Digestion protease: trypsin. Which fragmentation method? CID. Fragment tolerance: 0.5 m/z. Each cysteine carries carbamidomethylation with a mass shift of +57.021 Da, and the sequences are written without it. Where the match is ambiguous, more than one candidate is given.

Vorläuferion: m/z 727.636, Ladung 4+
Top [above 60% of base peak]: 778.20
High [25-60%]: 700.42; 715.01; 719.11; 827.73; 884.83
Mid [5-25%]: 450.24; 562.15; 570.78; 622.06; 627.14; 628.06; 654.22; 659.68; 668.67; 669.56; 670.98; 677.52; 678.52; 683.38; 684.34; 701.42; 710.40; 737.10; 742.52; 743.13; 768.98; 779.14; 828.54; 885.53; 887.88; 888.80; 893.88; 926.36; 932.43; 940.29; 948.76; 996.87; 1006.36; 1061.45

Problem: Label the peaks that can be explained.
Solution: y10(2+) = 622.06 | y12(2+) +QL = 742.52 | y13(2+) +A = 778.20 | y14(2+) +V = 827.73 | y15(2+) +N = 884.83 | y16(2+) +Q = 948.76 | y17(3+) +N = 670.98 | y19(3+) +PT = 737.10 | y23(3+) = 893.88 | b6 = 700.42 | b10(2+) = 570.78 | b11(2+) +N = 628.06 | b12(2+) +V = 677.52 | b19(2+) = 1061.45 | b6-NH3 = 683.38 | b6 iso1 = 701.42

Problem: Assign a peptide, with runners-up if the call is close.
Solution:
1. NDDKNLPTNQNVAQLVEDLRLEIQK (confidence 0.99)

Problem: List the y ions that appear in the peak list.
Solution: y10, y12, y13, y14, y15, y16, y17, y19 and y23.

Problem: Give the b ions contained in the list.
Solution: b6, b10, b11, b12 and b19.

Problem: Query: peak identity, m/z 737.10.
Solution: Peak m/z 737.10 -> y19(3+): the last 19 residues (PTNQNVAQLVEDLRLEIQK), charge 3+.